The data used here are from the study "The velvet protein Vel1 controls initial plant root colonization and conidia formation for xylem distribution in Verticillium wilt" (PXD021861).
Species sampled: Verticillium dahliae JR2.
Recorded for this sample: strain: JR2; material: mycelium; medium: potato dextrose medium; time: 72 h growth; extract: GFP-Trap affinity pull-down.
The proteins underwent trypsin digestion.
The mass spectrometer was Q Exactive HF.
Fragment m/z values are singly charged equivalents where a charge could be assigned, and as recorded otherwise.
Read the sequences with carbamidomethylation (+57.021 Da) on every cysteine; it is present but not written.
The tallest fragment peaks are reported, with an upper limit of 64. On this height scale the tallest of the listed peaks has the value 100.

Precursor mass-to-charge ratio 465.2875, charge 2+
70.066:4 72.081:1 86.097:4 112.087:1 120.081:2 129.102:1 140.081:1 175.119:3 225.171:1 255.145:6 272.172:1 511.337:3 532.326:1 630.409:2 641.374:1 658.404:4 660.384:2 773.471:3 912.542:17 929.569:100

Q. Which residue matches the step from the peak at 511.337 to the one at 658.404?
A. Gap of 147.067 observed, consistent with residue mass 147.068 for phenylalanine (F).

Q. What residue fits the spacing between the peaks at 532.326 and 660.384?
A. Gap 128.058: glutamine (Q), residue mass 128.059.

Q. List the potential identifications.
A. {"LRQLFPR": "98%"}

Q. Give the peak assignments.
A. p (929.57) | y(2)-NH3 (255.15) | b(5) (658.40) | Imm-L/I (86.10) | Imm-P (70.07) | y(1) (175.12) | b(4) (511.34) | Imm-F (120.08) | a(5) (630.41) | y(5) (660.38) | y(2) (272.17) | b(5)-NH3 (641.37) | Imm-R-NH3 (112.09) | y(4) (532.33)

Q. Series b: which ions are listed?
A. b4 and b5.

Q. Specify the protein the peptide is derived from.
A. Branched-chain-amino-acid aminotransferase (BJF96_g2961, A0A2J8DJJ2), residues 2 to 8.

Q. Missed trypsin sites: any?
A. Count: 1. Location: after R2.

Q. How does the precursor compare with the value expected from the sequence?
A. The error is -0.2 ppm relative to the theoretical m/z of 465.2876.